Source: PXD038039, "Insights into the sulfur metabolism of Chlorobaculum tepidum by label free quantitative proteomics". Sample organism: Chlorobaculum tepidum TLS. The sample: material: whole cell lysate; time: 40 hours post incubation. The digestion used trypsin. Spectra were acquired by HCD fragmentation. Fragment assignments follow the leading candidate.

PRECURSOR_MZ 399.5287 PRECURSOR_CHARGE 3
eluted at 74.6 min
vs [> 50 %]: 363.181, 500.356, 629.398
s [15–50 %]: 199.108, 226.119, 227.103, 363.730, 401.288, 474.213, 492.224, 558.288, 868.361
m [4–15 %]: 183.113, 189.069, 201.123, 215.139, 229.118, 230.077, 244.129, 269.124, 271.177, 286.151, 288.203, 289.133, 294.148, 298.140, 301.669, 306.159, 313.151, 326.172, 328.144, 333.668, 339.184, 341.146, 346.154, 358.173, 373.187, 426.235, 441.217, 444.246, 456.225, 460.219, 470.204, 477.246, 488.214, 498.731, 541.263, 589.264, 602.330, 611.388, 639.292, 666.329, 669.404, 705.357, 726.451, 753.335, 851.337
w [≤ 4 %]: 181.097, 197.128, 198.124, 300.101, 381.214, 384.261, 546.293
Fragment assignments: y3 = 363.181, y4 = 492.224, y4-H2O = 474.213, b5 = 558.288, y7 = 868.361, b2 = 201.123, b4 = 444.246, y6 = 753.335, int. KDN = 358.173, y2-NH3 = 289.133, y3-NH3 = 346.154, b4-H2O = 426.235, y2 = 306.159, b5-NH3 = 541.263, y5 = 639.292, b2-H2O = 183.113, y7-NH3 = 851.337, y8++ = 498.731, b6 = 705.357
Likeliest peptide: SLKDNFEGMR (firm, 99%)
Modified residues: none | Chemical formula: C50H81N15O17S | Theoretical neutral mass: 1195.5656 Da | Precursor mass error: -1.1 ppm | Intensity explained: 39% | Bond coverage: 7 of 9 | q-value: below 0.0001 | From protein: Lipoprotein (CT1658, Q8KBX4) | Protein positions: 117-126 | Order not shown by the fragments: S1-L2, M9-R10
Another precursor seems to contribute: APEVILR (2+), giving y2 = 288.203, b3 = 298.140, y3 = 401.288, y4 = 500.356, y5 = 629.398, y6 = 726.451